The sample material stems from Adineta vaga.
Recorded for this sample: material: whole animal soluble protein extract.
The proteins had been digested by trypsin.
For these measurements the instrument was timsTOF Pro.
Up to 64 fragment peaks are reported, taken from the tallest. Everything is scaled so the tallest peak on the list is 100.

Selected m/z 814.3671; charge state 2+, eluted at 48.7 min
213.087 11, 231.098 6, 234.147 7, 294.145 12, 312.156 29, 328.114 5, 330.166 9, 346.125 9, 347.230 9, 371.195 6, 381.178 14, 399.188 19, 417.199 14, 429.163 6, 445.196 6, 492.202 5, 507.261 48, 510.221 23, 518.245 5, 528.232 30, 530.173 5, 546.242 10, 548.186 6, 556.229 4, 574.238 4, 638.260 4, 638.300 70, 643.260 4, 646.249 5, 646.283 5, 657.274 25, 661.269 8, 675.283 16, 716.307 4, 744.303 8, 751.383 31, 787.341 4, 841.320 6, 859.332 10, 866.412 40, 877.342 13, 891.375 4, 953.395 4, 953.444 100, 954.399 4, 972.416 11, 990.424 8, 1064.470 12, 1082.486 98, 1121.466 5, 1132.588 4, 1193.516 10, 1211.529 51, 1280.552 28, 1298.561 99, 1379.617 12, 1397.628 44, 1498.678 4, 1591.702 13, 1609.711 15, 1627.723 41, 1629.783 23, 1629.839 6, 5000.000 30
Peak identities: 234.147 y2 +SK, 347.230 y3 +L, 507.261 y4 +C(+57.02), 638.300 y5 +M, 751.383 y6 +I, 866.412 y7 +D, 953.444 y8 +S, 1082.486 y9 +E, 1211.529 y10 +E, 1298.561 y11 +S, 1397.628 y12 +V, 1498.678 y13 +T, 231.098 b2 +ET, 330.166 b3 +V, 417.199 b4 +S, 546.242 b5 +E, 675.283 b6 +E, 877.342 b8 +SD, 990.424 b9 +I, 1121.466 b10 +M, 1064.470 y9-H2O, 1193.516 y10-H2O, 1280.552 y11-H2O, 1379.617 y12-H2O, 213.087 b2-H2O, 312.156 b3-H2O, 399.188 b4-H2O, 528.232 b5-H2O, 657.274 b6-H2O, 744.303 b7-H2O, 859.332 b8-H2O, 972.416 b9-H2O, 518.245 a5, 1627.723 parent, 328.114 int(SEE-H2O), 346.125 int(SEE), 445.196 int(VSEE)
Peptide: ETVSEESDIMC(+57.02)LSK
Estimated probability: 0.99
Mods: carbamidomethylation on C11
Monoisotopic mass: 1626.7117 Da
Bonds covered: 12 of 13
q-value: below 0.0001
Observed mass: 1626.720 Da